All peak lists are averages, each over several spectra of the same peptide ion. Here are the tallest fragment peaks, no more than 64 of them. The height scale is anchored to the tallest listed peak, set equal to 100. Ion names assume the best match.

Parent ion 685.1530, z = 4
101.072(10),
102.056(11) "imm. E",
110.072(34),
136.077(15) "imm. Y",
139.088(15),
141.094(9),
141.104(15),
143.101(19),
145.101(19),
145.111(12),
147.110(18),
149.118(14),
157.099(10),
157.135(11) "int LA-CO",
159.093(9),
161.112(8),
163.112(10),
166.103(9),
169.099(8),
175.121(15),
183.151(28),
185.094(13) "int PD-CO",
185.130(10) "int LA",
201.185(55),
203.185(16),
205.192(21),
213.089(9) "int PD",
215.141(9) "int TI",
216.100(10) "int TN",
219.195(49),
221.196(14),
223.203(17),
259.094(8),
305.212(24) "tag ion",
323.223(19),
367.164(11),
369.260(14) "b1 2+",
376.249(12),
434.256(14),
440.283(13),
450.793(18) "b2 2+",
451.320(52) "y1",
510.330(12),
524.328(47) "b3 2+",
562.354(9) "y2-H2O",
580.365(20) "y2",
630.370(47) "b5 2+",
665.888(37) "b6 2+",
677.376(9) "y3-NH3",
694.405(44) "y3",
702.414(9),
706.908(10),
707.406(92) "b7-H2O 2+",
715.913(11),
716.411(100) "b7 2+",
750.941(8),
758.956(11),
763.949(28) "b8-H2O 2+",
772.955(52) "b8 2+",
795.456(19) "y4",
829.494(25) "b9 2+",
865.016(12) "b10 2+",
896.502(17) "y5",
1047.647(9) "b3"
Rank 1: [iTRAQ8plex]-K[iTRAQ8plex]YFPDATILALTTNEK[iTRAQ8plex]
Confidence: 0.99
Modifications: an iTRAQ 8-plex tag on the N-terminus, an iTRAQ 8-plex tag on K1 and an iTRAQ 8-plex tag on K16
Calculated mass: 2736.5830 Da
Intensity explained: 57%
Backbone bonds with an ion: 14 of 15
Protein: Pyruvate kinase I (pykF, P0AD61)
Position in protein: 389-404
Organism: Escherichia coli

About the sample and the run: Taxon: Escherichia coli. For these spectra the fragmentation method was HCD.